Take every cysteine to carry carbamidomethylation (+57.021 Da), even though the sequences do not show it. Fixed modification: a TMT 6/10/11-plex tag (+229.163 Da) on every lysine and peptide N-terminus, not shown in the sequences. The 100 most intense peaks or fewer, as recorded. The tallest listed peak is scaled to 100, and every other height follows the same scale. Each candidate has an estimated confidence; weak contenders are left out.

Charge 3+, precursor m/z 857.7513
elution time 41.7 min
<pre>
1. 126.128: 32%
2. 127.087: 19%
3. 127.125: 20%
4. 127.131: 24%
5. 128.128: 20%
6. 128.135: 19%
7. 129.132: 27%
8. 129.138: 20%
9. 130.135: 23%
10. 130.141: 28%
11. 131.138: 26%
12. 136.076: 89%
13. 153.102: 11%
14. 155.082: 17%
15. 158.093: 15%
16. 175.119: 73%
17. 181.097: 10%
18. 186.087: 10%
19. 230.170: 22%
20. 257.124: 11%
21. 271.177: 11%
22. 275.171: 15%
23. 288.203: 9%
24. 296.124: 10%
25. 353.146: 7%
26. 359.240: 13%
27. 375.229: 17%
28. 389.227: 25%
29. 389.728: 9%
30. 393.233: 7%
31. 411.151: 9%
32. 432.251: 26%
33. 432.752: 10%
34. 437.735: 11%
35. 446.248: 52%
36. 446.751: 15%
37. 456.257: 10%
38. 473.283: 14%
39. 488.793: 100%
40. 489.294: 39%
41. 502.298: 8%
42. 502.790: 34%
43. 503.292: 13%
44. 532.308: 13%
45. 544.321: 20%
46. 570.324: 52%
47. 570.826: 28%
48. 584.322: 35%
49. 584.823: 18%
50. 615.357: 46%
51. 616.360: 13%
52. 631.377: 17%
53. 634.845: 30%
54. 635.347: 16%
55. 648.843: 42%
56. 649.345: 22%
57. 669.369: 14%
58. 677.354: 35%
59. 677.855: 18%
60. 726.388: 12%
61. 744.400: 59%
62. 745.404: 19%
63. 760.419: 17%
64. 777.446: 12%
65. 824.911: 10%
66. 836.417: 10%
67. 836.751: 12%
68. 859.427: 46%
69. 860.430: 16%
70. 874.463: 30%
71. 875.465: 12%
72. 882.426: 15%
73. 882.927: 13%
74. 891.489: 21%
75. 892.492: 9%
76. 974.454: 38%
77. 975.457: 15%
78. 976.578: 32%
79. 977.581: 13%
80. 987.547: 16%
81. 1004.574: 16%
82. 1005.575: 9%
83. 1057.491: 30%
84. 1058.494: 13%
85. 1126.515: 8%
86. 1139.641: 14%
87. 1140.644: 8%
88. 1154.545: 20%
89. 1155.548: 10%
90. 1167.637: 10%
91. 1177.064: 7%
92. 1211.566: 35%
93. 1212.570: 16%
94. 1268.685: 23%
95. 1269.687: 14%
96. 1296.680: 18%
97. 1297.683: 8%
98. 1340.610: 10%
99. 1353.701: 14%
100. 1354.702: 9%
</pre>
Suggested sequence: YRVENLYEGPM[Oxidation]DDEAANAIR
Chance of being right: 99%
Modified residues: oxidation on M11
Formula: C107[13C]4H172N29[15N]O38S
Monoisotopic mass: 2570.2274 Da
Matched intensity: 79%
Cleavages seen: 17 of 19
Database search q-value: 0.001
Protein match: Elongation factor 2 (Q9NDT2)
Position in protein: 312-331
Organism: Plasmodium falciparum
Residues whose order the peaks leave open: V3-E4, P10-M11
Ion assignments: 136.076 is immonium Y; 175.119 is y1; 744.400 is y7; 446.248 is b5 2+; 859.427 is y8; 615.357 is y6; 648.843 is b8 2+; 974.454 is y9; 584.322 is b7 2+; 1211.566 is y12-CH4SO; 677.354 is b9 2+; 502.790 is b6 2+; 976.578 is a6; 126.128 is tag reporter; 1057.491 is y10-CH4SO; 874.463 is b5-NH3; 130.141 is tag reporter; 129.132 is tag reporter; 131.138 is tag reporter; 389.227 is b4 2+; 127.131 is tag reporter; 1268.685 is a8; 130.135 is tag reporter; 649.345 is b8 2+ iso1; 230.170 is whole tag; 891.489 is b5; 544.321 is y5; 127.125 is tag reporter; 129.138 is tag reporter; 128.128 is tag reporter; 1154.545 is y11-CH4SO; 745.404 is y7 iso1; 127.087 is int GP-CO; 128.135 is tag reporter; 677.855 is b9 2+ iso1; 1296.680 is b8; 584.823 is b7 2+ iso1; 760.419 is b4-NH3; 631.377 is b3-NH3; 155.082 is int GP; 860.430 is y8 iso1; 987.547 is b6-NH3; 1212.570 is y12-CH4SO iso1; 1004.574 is b6; 158.093 is y1-NH3; 446.751 is b5 2+ iso1; 975.457 is y9 iso1; 275.171 is b2 2+; 473.283 is y4; 1269.687 is a8 iso1; 1139.641 is a7; 1353.701 is b9; 532.308 is b2-NH3; 503.292 is b6 2+ iso1; 616.360 is y6 iso1; 1058.494 is y10-CH4SO iso1; 359.240 is y3; 977.581 is a6 iso1; 726.388 is y7-H2O; 777.446 is b4; 875.465 is b5-NH3 iso1; 836.751 is parent-CH4SO 3+ iso1; 437.735 is b5-NH3 2+; 271.177 is y2-NH3; 257.124 is int AAN; 456.257 is y4-NH3; 836.417 is parent-CH4SO 3+; 1167.637 is b7; 1340.610 is y13-CH4SO; 1155.548 is y11-CH4SO iso1; 186.087 is int AN; 892.492 is b5 iso1; 389.728 is b4 2+ iso1; 288.203 is y2; 1005.575 is b6 iso1; 1354.702 is b9 iso1; 1297.683 is b8 iso1; 1140.644 is a7 iso1; 393.233 is b1

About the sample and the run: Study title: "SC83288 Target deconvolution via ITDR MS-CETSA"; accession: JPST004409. Organism of origin: Plasmodium falciparum. Sample details: run type: fraction series; material: live cells; treatment: SC83288 dose series and vehicle (DMSO); thermal challenge temperature: 37 °C; TMT channels: 10-point SC83288 concentration range and DMSO; fraction: 8. Protease for the digest: trypsin. Spectra were recorded on Q Exactive using HCD fragmentation.